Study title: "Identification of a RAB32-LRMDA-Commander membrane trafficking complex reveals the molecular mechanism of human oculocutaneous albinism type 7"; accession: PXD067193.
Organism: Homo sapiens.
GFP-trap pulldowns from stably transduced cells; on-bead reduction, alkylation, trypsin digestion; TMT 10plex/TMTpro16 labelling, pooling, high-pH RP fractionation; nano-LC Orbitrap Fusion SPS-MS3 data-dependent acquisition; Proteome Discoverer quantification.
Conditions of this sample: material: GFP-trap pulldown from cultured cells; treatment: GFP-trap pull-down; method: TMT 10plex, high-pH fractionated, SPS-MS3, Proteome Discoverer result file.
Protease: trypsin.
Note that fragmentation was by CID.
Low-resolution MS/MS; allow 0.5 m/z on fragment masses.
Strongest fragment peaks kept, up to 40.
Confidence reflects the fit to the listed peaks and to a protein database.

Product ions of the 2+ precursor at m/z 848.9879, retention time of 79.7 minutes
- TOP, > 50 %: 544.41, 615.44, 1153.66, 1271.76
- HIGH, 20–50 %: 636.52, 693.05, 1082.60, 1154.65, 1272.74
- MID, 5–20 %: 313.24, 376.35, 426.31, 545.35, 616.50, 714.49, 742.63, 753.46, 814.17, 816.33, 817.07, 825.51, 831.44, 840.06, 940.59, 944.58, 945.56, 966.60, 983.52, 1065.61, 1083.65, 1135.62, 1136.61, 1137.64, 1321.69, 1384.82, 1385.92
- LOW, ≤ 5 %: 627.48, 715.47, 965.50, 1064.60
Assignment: NVVLPTETEVAPAK[+229.1629] (very high, 99%)
PTMs: a TMT 6/10/11-plex tag on K14
Elemental formula: C73[13C]4H130N17[15N]O24
Source protein: Microtubule-associated protein 4 (MAP4, P27816)
Residues: 333-346
Taxon: Homo sapiens
Precursor neutral mass: 1695.961 Da
Residues the ladder does not order: N1-V2, P5-E7, T8-E9, P12-A13
Peak identities: 544.41 y3 | 1271.76 y10 | 1153.66 b11 | 615.44 y4 | 1272.74 y10 iso1 | 636.52 y10^2 | 1082.60 b10 | 1154.65 b11 iso1 | 693.05 y11^2 | 714.49 y5 | 944.58 y7 | 313.24 b3 | 545.35 y3 iso1 | 1136.61 b11-NH3 | 742.63 y12^2 | 983.52 b9 | 1384.82 y11 | 426.31 b4 | 1083.65 b10 iso1 | 840.06 p-H2O^2 | 376.35 y1 | 753.46 b7 | 1135.62 b11-H2O | 616.50 y4 iso1 | 1065.61 b10-NH3 | 1321.69 b13 | 966.60 b9-NH3 | 945.56 y7 iso1 | 1137.64 b11-NH3 iso1 | 1385.92 y11 iso1 | 825.51 y6-H2O | 1064.60 b10-H2O | 715.47 y5 iso1 | 627.48 y10-H2O^2 | 965.50 b9-H2O